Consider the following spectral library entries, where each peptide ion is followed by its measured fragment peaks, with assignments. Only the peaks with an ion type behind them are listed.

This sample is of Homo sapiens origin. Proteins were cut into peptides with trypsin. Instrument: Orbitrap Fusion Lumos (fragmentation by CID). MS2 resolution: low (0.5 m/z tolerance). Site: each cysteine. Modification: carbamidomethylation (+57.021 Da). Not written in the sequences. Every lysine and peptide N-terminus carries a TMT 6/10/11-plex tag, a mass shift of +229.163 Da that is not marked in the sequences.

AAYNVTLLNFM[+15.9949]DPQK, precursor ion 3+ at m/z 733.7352
301.4 = 168 (y3++ or b1)
376.3 = 233 (y1)
425.5 = 62 (b6++)
432.4 = 58 (y5++)
473.0 = 548 (b7-H2O++)
481.5 = 412 (b7++)
504.4 = 50 (y2)
506.0 = 161 (y6++)
538.6 = 289 (b8++)
563.1 = 245 (y7++)
595.5 = 53 (b9++)
601.5 = 566 (y3)
602.4 = 252 (y3 M+1)
619.7 = 184 (y8++)
669.3 = 999 (b10++)
676.3 = 61 (y9++)
716.5 = 338 (y4)
717.5 = 196 (y4 M+1)
748.5 = 124 (b5)
831.5 = 63 (b6-H2O)
849.6 = 148 (b6)
850.5 = 92 (b6 M+1)
863.6 = 274 (y5)
962.6 = 328 (b7)
963.6 = 182 (b7 M+1)
1010.6 = 117 (y6)
1011.6 = 93 (y6 M+1)
1075.7 = 208 (b8)
1107.6 = 59 (y7-NH3)
1108.6 = 51 (y7-NH3 M+1)
1124.7 = 120 (y7)
1189.7 = 79 (b9)
Confidence: 99%

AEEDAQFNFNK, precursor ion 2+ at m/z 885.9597
301.3 = 54 (b1)
376.3 = 138 (y1)
402.3 = 40 (a2)
430.3 = 189 (b2)
490.4 = 128 (y2)
531.4 = 42 (a3)
549.4 = 176 (y7++)
559.4 = 143 (b3)
637.5 = 195 (y3)
674.4 = 999 (b4)
745.5 = 149 (b5)
751.6 = 213 (y4)
873.5 = 164 (b6)
898.6 = 214 (y5)
1009.6 = 47 (y6-NH3)
1020.6 = 160 (b7)
1026.7 = 164 (y6)
1097.7 = 897 (y7)
1098.6 = 70 (y7 M+1)
1134.6 = 166 (b8)
1212.7 = 206 (y8)
1281.7 = 130 (b9)
1323.7 = 42 (y9-H2O)
1341.8 = 222 (y9)
1395.7 = 231 (b10)
1396.7 = 111 (b10 M+1)
1470.8 = 128 (y10)
Confidence: 99%

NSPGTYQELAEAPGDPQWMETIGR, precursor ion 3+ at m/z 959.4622
431.3 = 189 (b2)
553.8 = 205 (b8++)
575.4 = 58 (y5)
610.6 = 536 (b9++)
686.5 = 65 (b5)
694.2 = 999 (y12++)
706.4 = 60 (y6)
729.6 = 399 (y13++)
746.2 = 720 (b12++)
814.2 = 91 (b14-H2O++)
849.5 = 152 (b6)
850.5 = 96 (b6 M+1)
1106.5 = 111 (b8)
1117.6 = 233 (y9)
1219.6 = 157 (b9)
1220.7 = 149 (b9 M+1)
1232.7 = 79 (y10)
1289.6 = 58 (y11)
1290.8 = 144 (b10)
1291.7 = 94 (b10 M+1)
1386.7 = 772 (y12)
1419.8 = 158 (b11)
1457.8 = 86 (y13)
1490.8 = 294 (b12)
1587.8 = 60 (b13)
Confidence: 99%